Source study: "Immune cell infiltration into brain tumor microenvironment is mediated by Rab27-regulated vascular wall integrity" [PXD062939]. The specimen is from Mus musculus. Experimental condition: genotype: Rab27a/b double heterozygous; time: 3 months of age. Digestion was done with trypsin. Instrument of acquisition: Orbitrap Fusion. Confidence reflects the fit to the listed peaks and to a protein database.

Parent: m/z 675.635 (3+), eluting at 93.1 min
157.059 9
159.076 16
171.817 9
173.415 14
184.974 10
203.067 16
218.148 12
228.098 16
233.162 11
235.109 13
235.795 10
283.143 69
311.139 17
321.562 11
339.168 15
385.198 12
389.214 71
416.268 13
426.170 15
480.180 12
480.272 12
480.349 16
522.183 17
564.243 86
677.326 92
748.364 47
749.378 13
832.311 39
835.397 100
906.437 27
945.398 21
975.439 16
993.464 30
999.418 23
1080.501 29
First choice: unknown